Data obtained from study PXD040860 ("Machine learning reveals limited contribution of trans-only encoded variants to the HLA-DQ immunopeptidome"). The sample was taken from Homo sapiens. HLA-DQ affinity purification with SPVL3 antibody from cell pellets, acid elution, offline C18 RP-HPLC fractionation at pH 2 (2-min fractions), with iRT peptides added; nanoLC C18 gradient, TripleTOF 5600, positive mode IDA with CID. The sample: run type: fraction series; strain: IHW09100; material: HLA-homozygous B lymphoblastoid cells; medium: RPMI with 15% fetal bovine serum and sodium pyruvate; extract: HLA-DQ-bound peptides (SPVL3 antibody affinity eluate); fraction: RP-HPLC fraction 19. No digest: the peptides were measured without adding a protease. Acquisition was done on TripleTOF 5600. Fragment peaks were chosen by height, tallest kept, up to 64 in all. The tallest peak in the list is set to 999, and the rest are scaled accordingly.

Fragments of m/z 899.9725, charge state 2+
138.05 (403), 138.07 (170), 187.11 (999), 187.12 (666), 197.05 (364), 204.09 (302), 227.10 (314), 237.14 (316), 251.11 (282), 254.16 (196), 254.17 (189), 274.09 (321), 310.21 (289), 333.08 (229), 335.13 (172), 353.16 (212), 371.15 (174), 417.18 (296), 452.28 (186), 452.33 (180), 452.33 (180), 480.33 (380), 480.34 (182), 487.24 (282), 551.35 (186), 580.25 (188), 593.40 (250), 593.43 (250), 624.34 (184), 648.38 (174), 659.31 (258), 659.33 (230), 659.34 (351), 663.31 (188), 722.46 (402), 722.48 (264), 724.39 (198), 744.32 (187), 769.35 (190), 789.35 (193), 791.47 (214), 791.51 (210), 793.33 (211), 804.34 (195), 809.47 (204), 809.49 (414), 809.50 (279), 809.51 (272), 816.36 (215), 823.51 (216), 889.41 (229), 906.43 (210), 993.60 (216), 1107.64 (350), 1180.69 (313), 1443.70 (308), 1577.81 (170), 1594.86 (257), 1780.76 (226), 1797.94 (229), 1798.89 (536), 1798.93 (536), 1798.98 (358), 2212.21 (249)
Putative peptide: PRLIIESPSNTSSTEPA
Confidence: 0.99
Modifications: none
Formula: C76H127N21O29
Calculated monoisotopic mass: 1797.9109 Da
Intensity explained: 31%
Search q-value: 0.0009
Organism: Homo sapiens
Stretches of unproven order: P1-R2, P8-S9, T11-S12, T14-E15, P16-A17
Ions assigned: 187.11 y2; 237.14 b2-NH3; 254.16 b2; 417.18 y4; 452.33 a4; 480.33 b4; 593.40 b5; 648.38 b12^2; 722.46 b6; 789.35 y8-NH3; 791.47 b7-H2O; 809.49 b7; 993.60 b9; 1107.64 b10; 1594.86 b15-H2O; 1798.93 precursor